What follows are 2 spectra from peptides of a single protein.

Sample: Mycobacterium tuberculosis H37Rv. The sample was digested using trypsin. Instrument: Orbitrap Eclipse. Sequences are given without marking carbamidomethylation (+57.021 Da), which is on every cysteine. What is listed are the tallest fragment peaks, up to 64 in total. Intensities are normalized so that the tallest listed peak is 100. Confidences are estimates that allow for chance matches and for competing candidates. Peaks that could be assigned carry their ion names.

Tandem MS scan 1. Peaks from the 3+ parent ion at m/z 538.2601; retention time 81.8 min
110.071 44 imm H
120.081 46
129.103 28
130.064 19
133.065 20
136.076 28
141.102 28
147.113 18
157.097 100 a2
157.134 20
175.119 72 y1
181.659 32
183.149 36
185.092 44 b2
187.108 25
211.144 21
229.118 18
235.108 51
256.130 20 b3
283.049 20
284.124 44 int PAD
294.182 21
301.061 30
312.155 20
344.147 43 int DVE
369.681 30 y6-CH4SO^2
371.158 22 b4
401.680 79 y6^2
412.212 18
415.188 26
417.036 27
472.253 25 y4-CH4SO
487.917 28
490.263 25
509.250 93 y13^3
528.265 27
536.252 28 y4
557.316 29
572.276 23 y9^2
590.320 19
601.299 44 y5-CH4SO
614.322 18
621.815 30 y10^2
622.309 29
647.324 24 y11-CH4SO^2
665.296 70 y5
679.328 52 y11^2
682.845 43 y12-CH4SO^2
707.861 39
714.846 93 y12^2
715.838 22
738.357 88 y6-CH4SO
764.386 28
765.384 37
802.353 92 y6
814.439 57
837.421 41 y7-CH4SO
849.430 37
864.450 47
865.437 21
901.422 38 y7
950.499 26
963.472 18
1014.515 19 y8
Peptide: SPADVELVHEVM(ox)DR, probability 99%

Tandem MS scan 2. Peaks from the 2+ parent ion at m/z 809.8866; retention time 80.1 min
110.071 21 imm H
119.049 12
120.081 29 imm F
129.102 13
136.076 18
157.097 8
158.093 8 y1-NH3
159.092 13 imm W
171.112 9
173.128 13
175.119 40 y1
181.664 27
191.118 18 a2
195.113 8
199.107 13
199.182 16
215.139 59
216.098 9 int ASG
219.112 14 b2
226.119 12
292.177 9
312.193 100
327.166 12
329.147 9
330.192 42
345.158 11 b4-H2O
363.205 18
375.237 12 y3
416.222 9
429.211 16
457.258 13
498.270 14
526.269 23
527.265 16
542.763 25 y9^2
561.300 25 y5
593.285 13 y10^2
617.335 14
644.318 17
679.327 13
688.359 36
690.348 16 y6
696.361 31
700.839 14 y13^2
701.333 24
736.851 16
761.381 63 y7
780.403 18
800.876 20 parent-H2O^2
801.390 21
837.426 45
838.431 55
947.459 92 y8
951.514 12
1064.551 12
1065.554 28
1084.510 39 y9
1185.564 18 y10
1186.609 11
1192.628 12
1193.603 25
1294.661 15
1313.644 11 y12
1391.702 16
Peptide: FASGATHWAEGETVR, probability 99%
Looks chimeric with: LLPTGANLGYGTAVNR/2 at m/z 808.94, with y6 (617.335); y7 (780.403); y8 (837.426); y10 (1064.551)

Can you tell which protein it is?
Pyruvate kinase (pyk, P9WKE5).

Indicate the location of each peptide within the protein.
FASGATHWAEGETVR (78-92), SPADVELVHEVMDR (195-208).

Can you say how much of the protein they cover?
Residue count: 29 covered of 472 total (6%).